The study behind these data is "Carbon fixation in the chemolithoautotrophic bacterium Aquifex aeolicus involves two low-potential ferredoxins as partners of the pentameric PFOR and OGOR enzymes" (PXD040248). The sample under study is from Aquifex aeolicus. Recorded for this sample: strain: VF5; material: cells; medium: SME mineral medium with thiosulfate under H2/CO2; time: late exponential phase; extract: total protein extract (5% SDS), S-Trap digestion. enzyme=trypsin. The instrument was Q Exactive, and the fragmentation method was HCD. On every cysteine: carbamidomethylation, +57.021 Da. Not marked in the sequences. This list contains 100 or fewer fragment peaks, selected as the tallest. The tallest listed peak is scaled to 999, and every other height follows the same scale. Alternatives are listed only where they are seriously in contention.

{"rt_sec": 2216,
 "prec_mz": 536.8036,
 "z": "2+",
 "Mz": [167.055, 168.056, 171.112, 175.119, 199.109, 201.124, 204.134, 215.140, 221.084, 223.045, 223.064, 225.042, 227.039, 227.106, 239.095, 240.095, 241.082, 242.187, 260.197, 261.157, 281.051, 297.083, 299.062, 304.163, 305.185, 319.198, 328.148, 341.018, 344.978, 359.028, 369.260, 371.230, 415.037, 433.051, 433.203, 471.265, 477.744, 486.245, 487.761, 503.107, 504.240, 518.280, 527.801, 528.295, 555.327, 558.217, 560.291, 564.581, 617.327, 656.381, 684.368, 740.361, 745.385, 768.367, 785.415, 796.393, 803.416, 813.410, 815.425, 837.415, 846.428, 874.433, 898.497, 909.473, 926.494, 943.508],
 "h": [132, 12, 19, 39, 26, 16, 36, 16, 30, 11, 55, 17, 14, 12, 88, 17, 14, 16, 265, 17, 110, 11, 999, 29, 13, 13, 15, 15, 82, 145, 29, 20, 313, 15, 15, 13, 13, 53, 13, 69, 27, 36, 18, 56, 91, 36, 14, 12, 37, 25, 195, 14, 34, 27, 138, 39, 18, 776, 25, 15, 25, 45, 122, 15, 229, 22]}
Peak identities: 242.187 -> y2-H2O+ | 260.197 -> y2+ | 369.260 -> b3+ | 371.230 -> y3-H2O+ | 518.280 -> y4+ | 527.801 -> prec-H2O++ | 528.295 -> prec-NH3++ | 555.327 -> b5+ | 684.368 -> b6+ | 785.415 -> a7+ | 803.416 -> y7+ | 813.410 -> b7+ | 898.497 -> a8+ | 909.473 -> b8-NH3+ | 926.494 -> b8+
ID: RLVGEEEIK, probability 99%
Modifications: none; Formula: C46H81N13O16; Cleavages seen: 6 of 8; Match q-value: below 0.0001; Organism: Aquifex aeolicus; Order taken from the database: R1-L2, G4-E5